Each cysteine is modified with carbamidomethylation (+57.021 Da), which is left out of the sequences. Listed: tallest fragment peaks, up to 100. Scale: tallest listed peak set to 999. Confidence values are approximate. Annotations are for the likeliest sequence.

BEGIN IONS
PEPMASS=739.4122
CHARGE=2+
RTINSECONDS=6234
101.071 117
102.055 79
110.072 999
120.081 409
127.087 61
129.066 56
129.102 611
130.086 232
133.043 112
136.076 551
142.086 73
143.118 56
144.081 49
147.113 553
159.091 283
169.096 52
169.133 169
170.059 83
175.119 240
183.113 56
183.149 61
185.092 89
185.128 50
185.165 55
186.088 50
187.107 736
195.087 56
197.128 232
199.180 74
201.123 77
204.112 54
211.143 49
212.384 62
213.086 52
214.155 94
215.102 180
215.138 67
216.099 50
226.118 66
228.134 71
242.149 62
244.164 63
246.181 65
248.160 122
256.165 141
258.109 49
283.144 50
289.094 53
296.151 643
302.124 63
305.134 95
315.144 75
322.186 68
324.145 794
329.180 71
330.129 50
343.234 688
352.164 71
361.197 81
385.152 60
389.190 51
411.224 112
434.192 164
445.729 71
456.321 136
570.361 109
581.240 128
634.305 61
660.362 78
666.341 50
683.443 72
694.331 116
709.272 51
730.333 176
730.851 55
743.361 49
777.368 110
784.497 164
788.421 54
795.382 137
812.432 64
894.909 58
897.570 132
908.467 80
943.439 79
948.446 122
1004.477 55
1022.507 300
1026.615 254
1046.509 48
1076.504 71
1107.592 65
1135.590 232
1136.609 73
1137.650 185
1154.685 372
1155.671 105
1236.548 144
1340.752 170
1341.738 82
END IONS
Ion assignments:
* 101.071 = Q immonium
* 102.055 = E immonium
* 110.072 = H immonium
* 129.102 = y1-H2O
* 130.086 = y1-NH3
* 147.113 = y1
* 159.091 = W immonium
* 169.133 = PV-CO internal
* 183.149 = LP-CO internal
* 197.128 = PV internal
* 211.143 = LP internal
* 215.138 = IT internal
* 228.134 = LN internal
* 246.181 = y2
* 258.109 = QE internal
* 296.151 = a2
* 315.144 = WQ internal
* 324.145 = b2
* 329.180 = TLN internal
* 343.234 = y3
* 389.190 = b6-H2O++
* 434.192 = b3-H2O
* 445.729 = b7-H2O++
* 456.321 = y4
* 570.361 = y5
* 581.240 = b4
* 683.443 = y6
* 694.331 = b5
* 777.368 = b6-H2O
* 784.497 = y7
* 795.382 = b6
* 897.570 = y8
* 908.467 = b7
* 1004.477 = b8-H2O
* 1022.507 = b8
* 1026.615 = y9
* 1107.592 = a9
* 1135.590 = b9
* 1137.650 = y10-NH3
* 1154.685 = y10
* 1340.752 = y11
ID: HWQEITLNLPVK - 0.99
Calculated mass: 1476.8089 Da | Backbone bonds with an ion: 11 of 11 | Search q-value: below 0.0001 | Source protein: Dolichyl pyrophosphate Man9GlcNAc2 alpha-1,3-glucosyltransferase (Alg6, Q3TAE8) | Protein positions: 43-54 | Observed mass: 1476.810 Da

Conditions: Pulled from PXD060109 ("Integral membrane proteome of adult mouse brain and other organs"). This one is from Mus musculus. Recorded for this sample: genotype: wild type; material: intestine; extract: integral membrane fraction (carbonate-extracted); time: adult. Enzymatic digestion was performed using trypsin.